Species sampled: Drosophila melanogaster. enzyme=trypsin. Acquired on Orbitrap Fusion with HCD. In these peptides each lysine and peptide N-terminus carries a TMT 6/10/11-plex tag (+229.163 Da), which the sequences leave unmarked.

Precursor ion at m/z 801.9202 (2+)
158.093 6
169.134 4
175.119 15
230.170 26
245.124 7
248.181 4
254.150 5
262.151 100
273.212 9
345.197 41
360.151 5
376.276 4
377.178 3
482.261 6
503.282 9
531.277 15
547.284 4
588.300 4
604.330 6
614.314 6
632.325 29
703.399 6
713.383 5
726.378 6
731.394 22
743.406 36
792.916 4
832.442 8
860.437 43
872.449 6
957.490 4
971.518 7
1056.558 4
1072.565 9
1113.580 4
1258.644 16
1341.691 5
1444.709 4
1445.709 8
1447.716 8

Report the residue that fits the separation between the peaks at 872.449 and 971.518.
Observed difference: 99.069. Matching residue: valine (V). Residue mass: 99.068.

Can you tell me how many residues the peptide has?
Its length is 12 residues.

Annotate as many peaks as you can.
y_1 +R (175.119), y_2 +S (262.151), y_3 +D (377.178), y_5 +GL (547.284), y_7 +PV (743.406), y_8 +E (872.449), y_9 +V (971.518), y_10 +T (1072.565), y_11 +W (1258.644), b_1 +D (345.197), b_2 +W (531.277), b_3 +T (632.325), b_4 +V (731.394), b_5 +E (860.437), b_6 +P (957.490), b_7 +V (1056.558), b_8 +G (1113.580), b_10 +LD (1341.691), y_1-NH3 (158.093), y_2-NH3 (245.124), y_3-NH3 (360.151), y_7-NH3 (726.378), b_3-H2O (614.314), b_4-H2O (713.383), a_2 (503.282), a_3 (604.330), a_4 (703.399), a_5 (832.442), precursor-H2O^2 (792.916), PVG internal (254.150), PVGLD internal (482.261), whole tag (230.170)

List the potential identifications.
DWTVEPVGLDSR [99%]

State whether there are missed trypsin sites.
Missed cleavages: none.